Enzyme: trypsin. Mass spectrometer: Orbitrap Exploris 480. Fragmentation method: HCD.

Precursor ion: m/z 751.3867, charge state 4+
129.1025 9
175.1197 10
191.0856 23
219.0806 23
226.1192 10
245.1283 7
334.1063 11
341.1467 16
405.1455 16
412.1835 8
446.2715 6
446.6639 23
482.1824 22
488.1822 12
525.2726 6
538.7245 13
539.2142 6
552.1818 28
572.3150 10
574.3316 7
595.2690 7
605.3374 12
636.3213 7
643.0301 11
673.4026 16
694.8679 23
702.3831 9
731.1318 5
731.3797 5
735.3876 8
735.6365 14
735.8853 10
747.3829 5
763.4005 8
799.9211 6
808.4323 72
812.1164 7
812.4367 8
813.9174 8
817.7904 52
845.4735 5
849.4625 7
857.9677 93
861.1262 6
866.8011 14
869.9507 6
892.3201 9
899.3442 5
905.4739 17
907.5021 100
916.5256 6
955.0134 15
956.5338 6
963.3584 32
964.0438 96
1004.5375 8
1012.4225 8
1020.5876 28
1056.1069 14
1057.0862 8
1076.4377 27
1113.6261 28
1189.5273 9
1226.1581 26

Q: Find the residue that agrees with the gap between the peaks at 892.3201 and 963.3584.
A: The spacing of 71.0383 matches alanine (A), whose residue mass is 71.0371.

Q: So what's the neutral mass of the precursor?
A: Subtract 1.00728 from the m/z and multiply the result by 4: 3001.518 Da.

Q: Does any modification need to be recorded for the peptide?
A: Yes; oxidation on M1 and oxidation on M5.

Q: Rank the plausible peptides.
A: M[+15.9949]AGEM[+15.9949]PQDAIIVVNLSGRGDKDVQTVAR (confident, 99%)

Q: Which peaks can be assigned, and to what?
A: 175.1197 is y1; 191.0856 is a2; 219.0806 is b2; 226.1192 is int PQ; 334.1063 is int GEM[+15.9949]; 341.1467 is b4-CH4SO; 405.1455 is b4; 412.1835 is int PQDA; 446.2715 is y4; 488.1822 is b5-CH4SO; 525.2726 is int PQDAI; 552.1818 is b5; 572.3150 is y16+++; 574.3316 is y5; 605.3374 is y17+++; 643.0301 is y18+++; 673.4026 is y6; 694.8679 is y13++; 735.3876 is precursor-CH4SO++++; 735.6365 is precursor-CH4SO++++ isotope; 735.8853 is precursor-CH4SO++++ 2nd isotope; 799.9211 is y15-NH3++; 808.4323 is y15++; 817.7904 is y23+++; 857.9677 is y16++; 866.8011 is y24+++; 892.3201 is b8; 907.5021 is y17++; 916.5256 is y8; 963.3584 is b9; 964.0438 is y18++; 1020.5876 is y19++; 1056.1069 is y20++; 1076.4377 is b10; 1113.6261 is y21++; 1189.5273 is b11

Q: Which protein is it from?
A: Tryptophan synthase beta chain (trpB, A0A1M6HGP1, Desulfofundulus thermosubterraneus), residues 363 to 390.

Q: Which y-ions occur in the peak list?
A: y1, y4, y5, y6, y8, y13, y15, y16, y17, y18, y19, y20, y21, y23 and y24.

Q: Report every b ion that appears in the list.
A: b2, b4, b5, b8, b9, b10 and b11.

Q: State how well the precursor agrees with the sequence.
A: The deviation from the calculated m/z of 751.3813 is +7.2 ppm.